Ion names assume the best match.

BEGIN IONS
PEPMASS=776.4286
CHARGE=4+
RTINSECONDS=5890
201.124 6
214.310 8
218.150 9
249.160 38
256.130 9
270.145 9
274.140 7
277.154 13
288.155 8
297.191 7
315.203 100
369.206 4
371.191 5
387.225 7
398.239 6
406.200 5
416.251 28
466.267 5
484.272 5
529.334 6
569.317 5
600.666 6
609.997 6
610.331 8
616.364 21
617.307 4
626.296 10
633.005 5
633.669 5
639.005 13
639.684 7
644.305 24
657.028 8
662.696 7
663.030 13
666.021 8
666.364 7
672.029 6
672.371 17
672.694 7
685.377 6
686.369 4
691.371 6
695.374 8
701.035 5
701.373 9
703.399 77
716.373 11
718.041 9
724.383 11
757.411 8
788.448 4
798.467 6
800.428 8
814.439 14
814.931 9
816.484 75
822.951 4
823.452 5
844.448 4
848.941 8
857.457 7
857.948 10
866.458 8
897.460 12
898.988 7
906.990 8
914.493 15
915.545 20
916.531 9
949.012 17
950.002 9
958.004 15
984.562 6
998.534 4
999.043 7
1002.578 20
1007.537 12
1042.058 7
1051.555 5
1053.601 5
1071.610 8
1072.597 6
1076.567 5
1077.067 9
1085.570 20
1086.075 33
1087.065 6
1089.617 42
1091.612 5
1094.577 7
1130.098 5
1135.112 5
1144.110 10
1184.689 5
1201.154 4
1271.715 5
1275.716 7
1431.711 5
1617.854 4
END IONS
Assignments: 201.124 y2-NH3, 218.150 y2, 249.160 a2, 256.130 SVS-H2O internal, 270.145 TPA internal, 274.140 SVS internal, 277.154 b2, 288.155 K(+72.02)S internal, 297.191 y3-H2O, 315.203 y3, 387.225 VK(+72.02)S internal, 398.239 y4-H2O, 406.200 b3, 416.251 y4, 529.334 y5, 609.997 b15^3+, 610.331 b10^2+, 616.364 y6, 626.296 b5-H2O, 639.005 b16^3+, 644.305 b5, 672.029 b17^3+, 686.369 y7-NH3, 701.035 b18^3+, 701.373 b18^3+ 13C, 703.399 y7, 716.373 b12^2+, 798.467 y8-H2O, 814.439 b14^2+, 816.484 y8, 897.460 b7, 914.493 b15^2+, 915.545 y9, 949.012 b16-H2O^2+, 958.004 b16^2+, 984.562 y10-H2O, 998.534 b17-H2O^2+, 999.043 b17-H2O^2+ 13C, 1002.578 y10, 1007.537 b17^2+, 1042.058 b18-H2O^2+, 1071.610 y11-H2O, 1072.597 y11-NH3, 1085.570 b19-H2O^2+, 1086.075 b19-NH3^2+, 1089.617 y11, 1094.577 b19^2+, 1135.112 b20-H2O^2+, 1144.110 b20^2+, 1275.716 y13
Peptide matches:
1. YLETHPRPPKPDPVK(+72.02)SVSSVLSSLTPAK (leaning)
Observed mass: 3101.685 Da

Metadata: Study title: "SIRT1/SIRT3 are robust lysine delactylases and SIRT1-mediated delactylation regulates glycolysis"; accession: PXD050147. The biological source of the sample is Homo sapiens. Sample conditions: strain: HepG2; material: cells; health: hepatoblastoma; genotype: SIRT1 knockout; extract: lysine lactylation peptide enrichment (pan anti-Kla). The proteins underwent trypsin digestion. The instrument was Q Exactive HF, and the fragmentation method was HCD.